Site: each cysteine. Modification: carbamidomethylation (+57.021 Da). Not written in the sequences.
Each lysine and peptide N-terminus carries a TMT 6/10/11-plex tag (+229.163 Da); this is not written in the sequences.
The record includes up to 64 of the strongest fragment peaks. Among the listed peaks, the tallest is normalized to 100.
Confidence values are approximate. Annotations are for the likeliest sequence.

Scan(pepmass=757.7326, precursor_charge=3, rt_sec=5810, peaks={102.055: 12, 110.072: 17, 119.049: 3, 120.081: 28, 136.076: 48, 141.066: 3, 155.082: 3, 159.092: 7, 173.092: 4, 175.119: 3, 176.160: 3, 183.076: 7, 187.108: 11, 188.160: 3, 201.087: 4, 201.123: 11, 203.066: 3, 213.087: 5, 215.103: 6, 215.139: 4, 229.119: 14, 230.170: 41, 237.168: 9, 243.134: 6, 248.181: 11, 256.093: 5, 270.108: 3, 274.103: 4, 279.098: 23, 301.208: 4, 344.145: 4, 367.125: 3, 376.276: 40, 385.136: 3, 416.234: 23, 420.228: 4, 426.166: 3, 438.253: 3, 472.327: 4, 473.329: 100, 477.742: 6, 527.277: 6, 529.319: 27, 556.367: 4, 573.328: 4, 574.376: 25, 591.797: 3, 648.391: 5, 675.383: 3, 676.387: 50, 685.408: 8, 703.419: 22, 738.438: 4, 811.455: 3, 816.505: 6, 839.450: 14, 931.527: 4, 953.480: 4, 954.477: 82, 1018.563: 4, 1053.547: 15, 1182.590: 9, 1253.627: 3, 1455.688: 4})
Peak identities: 376.276 = y1+ +K; 473.329 = y2+ +P; 237.168 = y2++; 574.376 = y3+ +T; 703.419 = y4+ +E; 816.505 = y5+ +L; 931.527 = y6+ +D; 1018.563 = y7+ +S; 301.208 = b1+ +A; 416.234 = b2+ +D; 529.319 = b3+ +L; 676.387 = b4+ +F; 839.450 = b5+ +Y; 954.477 = b6+ +D; 1053.547 = b7+ +V; 1182.590 = b8+ +E; 1253.627 = b9+ +A; 1455.688 = b11+ +SD; 556.367 = y3-H2O+; 685.408 = y4-H2O+; 648.391 = a4+; 811.455 = a5+; 173.092 = int. EA-CO; 183.076 = int. EA-H2O; 187.108 = int. DV-CO; 201.087 = int. EA; 201.123 = int. DL-CO; 203.066 = int. SD; 215.103 = int. DV; 215.139 = int. LE-CO; 229.119 = int. DL; 243.134 = int. LE; 256.093 = int. ASD-H2O; 274.103 = int. ASD; 279.098 = int. YD; 344.145 = int. DVE; 426.166 = int. FYD; 102.055 = E immonium; 120.081 = F immonium; 136.076 = Y immonium; 230.170 = intact tag
Candidate: ADLFYDVEASDLETPK
Confidence in the match: 99%
Other candidates: none
Modified residues: only the fixed ones
Observed mass: 2270.176 Da
Order taken from the database: none

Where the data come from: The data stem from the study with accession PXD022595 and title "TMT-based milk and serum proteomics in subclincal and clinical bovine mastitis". The specimen is from Bos taurus. Peptides were produced with trypsin as the protease. The spectra were recorded on Q Exactive.